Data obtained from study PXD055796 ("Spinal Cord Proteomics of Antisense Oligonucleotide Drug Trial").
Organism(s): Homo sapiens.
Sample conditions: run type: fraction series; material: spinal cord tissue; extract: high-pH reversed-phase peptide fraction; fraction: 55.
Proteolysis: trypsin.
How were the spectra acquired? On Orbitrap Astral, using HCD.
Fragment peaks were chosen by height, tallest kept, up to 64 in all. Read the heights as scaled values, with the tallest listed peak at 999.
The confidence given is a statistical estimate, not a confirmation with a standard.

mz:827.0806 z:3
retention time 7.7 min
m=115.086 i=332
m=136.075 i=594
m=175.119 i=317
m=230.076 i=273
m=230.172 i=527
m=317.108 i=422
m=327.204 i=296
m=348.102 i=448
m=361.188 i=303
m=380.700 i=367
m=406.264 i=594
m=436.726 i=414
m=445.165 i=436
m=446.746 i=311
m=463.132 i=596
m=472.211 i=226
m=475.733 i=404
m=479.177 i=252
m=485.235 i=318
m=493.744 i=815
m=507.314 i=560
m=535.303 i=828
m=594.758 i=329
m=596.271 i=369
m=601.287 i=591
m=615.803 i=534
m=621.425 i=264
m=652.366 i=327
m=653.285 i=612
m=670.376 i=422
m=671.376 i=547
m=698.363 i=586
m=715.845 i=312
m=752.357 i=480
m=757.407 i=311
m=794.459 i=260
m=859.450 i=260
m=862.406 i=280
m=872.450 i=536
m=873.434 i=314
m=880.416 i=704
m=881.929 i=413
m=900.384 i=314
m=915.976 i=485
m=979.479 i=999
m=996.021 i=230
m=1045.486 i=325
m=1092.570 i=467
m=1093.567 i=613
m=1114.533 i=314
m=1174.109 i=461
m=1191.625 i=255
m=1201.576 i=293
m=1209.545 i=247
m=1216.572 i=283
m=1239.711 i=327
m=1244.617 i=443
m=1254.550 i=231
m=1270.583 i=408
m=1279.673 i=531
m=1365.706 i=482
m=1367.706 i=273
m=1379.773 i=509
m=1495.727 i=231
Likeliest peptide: (tmtpro)-TTYSDNQSSVLVQVYEGER [very high, 99%]
Elemental formula: C100[13C]7H168N26[15N]2O39
Calculated mass: 2478.2199 Da
Cleavages seen: 14 of 18
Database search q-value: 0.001
Protein match: Heat shock-related 70 kDa protein 2 (HSPA2, P54652)
Species: Homo sapiens
Labelled peaks:
175.12: y1 +R
361.19: y3 +GE
653.29: y5 +YE
752.36: y6 +V
880.42: y7 +Q
979.48: y8 +V
1092.57: y9 +L
1191.63: y10 +V
1365.71: y12 +SS
406.26: b1 +(tmtpro)-T
507.31: b2 +T
670.38: b3 +Y
757.41: b4 +S
1114.53: b7 +DNQ
1201.58: b8 +S
472.21: y4-H2O
862.41: y7-H2O
652.37: b3-H2O
1270.58: b9-H2O
317.11: int. SDN
327.20: int. VQV
445.17: int. SDNQ
479.18: int. YEGE
136.08: imm(Y)
1093.57: y9 13C